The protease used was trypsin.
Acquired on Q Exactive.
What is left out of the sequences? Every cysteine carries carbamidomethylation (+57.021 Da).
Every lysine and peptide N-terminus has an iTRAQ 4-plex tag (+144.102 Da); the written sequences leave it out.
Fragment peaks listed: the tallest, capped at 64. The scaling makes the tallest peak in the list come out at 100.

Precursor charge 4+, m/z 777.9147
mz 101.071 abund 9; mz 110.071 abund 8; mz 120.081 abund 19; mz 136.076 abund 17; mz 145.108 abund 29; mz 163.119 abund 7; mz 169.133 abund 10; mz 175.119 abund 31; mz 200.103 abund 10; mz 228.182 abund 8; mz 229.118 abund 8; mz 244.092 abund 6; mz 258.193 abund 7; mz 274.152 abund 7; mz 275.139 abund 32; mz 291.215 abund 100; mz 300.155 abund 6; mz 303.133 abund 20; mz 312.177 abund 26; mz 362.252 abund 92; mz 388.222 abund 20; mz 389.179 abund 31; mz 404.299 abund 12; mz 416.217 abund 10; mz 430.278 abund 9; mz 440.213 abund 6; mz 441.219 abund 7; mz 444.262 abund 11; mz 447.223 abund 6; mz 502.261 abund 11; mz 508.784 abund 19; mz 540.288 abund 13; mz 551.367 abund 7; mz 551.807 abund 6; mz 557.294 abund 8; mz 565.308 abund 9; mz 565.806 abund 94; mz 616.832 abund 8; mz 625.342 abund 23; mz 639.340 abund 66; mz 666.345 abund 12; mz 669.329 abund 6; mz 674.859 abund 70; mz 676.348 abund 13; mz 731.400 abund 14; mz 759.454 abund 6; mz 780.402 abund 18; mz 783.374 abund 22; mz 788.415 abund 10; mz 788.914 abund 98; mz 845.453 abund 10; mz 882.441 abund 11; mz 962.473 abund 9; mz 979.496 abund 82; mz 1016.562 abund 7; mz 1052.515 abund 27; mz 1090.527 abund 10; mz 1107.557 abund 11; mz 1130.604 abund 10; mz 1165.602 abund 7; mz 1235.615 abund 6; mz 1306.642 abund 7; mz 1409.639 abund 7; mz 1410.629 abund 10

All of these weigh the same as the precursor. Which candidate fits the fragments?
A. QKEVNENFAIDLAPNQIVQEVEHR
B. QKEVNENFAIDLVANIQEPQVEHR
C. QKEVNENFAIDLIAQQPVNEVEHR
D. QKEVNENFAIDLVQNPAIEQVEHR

C (QKEVNENFAIDLIAQQPVNEVEHR). Matched b and y ions by option: 15 for A, 14 for B, 21 for C and 14 for D.

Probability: 99%
Fragment ions: 175.119 is y1, 312.177 is y2, 441.219 is y3, 540.288 is y4, 669.329 is y5, 783.374 is y6, 882.441 is y7, 979.496 is y8, 1107.557 is y9, 1235.615 is y10, 1306.642 is y11, 444.262 is b5^2, 1016.562 is b6, 508.784 is b6^2, 1130.604 is b7, 565.806 is b7^2, 639.340 is b8^2, 674.859 is b9^2, 731.400 is b10^2, 788.914 is b11^2, 845.453 is b12^2, 962.473 is y8-NH3, 1090.527 is y9-NH3, 557.294 is b7-NH3^2, 666.345 is b9-NH3^2, 780.402 is b11-NH3^2, 200.103 is int AQ, 229.118 is int EV, 244.092 is int NE, 300.155 is int AID, 440.213 is int PVNE, 447.223 is int FAID, 101.071 is Imm-Q, 110.071 is Imm-H, 120.081 is Imm-F, 145.108 is whole tag